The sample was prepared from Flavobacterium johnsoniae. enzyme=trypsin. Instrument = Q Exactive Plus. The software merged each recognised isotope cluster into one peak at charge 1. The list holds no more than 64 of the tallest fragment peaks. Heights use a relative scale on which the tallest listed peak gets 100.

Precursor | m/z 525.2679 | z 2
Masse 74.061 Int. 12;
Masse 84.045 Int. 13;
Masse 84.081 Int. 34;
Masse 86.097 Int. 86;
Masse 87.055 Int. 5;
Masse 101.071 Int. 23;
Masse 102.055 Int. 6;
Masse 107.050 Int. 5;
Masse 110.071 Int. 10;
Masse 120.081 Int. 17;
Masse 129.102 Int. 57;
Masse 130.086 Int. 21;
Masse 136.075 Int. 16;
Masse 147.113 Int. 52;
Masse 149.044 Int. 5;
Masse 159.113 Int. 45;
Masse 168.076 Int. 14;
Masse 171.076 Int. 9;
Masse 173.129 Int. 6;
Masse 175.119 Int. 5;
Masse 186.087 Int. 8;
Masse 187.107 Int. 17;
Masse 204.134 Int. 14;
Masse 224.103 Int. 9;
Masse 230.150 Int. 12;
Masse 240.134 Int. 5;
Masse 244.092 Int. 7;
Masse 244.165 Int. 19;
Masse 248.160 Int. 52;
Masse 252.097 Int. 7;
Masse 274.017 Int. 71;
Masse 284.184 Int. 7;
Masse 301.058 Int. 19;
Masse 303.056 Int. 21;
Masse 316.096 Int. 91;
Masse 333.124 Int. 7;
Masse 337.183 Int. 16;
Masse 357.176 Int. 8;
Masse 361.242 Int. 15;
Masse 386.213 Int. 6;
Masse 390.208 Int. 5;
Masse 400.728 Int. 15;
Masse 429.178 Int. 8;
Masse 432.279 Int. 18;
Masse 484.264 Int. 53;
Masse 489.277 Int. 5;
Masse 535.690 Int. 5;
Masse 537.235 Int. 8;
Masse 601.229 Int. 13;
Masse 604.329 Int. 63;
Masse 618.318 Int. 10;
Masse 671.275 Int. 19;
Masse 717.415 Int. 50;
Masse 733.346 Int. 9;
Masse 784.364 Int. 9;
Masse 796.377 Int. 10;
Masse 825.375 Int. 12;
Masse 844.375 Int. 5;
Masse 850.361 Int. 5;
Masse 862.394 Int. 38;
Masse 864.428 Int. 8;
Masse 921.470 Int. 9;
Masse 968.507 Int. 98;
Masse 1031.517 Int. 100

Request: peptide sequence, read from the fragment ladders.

With a charge of 2+, the precursor at m/z 525.2679 amounts to 1048.521 Da as a neutral molecule.

In the y series, reading runs from the C-terminus and begins at water plus a proton (19.018):
y1 147.113: +128.095 = K
y2 248.160: +101.047 = T
y3 361.242: +113.082 = L/I
y4 432.279: +71.037 = A
y5 604.329: +172.050 = D(+57.02)
y6 717.415: +113.086 = L/I
y8 921.470: +204.055 = a gap consistent with G + M(+15.99)
MH+ minus the last y ion: 128.06 = Q

Here is the b series, read from the N-terminus and starting from a proton (1.007):
b2 186.087: +185.080 = a gap consistent with A + N, or G + Q
b3 333.124: +147.037 = M(+15.99)

The complement of y 921.470 lies 57.02 from b 186.087: G

This spectrum was matched to QGM(+15.99)ID(+57.02)ALTK, which has a computed mass of 1048.522 Da. These steps cannot tell L from I.

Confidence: 90%
Annotated peaks: 147.113: y1, 248.160: y2, 361.242: y3, 432.279: y4, 604.329: y5, 717.415: y6, 921.470: y8, 186.087: b2, 333.124: b3, 129.102: y1-H2O, 130.086: y1-NH3, 230.150: y2-H2O, 168.076: b2-H2O, 316.096: b3-NH3, 429.178: b4-NH3, 601.229: b5-NH3, 671.275: b6-H2O, 784.364: b7-H2O, 101.071: a1, 357.176: int(ID(+57.02)A), 74.061: T immonium, 84.045: Q-NH3 immonium, 84.081: K-NH3 immonium, 86.097: L/I immonium